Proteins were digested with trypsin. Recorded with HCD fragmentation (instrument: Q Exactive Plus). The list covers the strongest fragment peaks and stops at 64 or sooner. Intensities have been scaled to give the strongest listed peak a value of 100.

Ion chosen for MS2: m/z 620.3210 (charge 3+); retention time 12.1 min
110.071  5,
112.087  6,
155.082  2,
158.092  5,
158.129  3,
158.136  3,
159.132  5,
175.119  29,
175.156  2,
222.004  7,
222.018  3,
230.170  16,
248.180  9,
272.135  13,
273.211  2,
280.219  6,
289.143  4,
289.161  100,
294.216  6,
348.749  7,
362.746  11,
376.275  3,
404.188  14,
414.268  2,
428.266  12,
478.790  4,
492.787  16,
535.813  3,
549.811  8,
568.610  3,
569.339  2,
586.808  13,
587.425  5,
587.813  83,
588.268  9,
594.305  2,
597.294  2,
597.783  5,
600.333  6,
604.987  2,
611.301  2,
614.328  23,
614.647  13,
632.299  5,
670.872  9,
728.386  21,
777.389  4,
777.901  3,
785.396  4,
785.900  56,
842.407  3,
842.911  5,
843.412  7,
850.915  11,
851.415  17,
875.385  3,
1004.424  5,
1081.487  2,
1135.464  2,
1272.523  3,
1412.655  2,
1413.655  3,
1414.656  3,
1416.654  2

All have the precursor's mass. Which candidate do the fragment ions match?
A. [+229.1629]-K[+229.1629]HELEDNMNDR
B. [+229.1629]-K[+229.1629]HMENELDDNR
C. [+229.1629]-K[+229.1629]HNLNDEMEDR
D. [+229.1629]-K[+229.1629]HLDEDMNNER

B. Matched b and y ions stand at 10 for A, 18 for B, 8 for C and 7 for D.

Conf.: 99%
Ion assignments: [(110.07, "imm. H"), (112.09, "imm. R-17"), (158.09, "y1-17"), (175.12, "y1"), (230.17, "whole tag"), (272.14, "y2-17"), (289.16, "y2"), (294.22, "b1^2"), (362.75, "b2^2"), (404.19, "y3"), (428.27, "b3^2"), (492.79, "b4^2"), (549.81, "b5^2"), (587.43, "b1"), (614.33, "b6^2"), (614.65, "parent-17^3"), (632.30, "y5"), (670.87, "b7^2"), (728.39, "b8^2"), (777.39, "b9-17^2"), (785.90, "b9^2"), (875.39, "y7"), (1004.42, "y8"), (1135.46, "y9"), (1272.52, "y10")]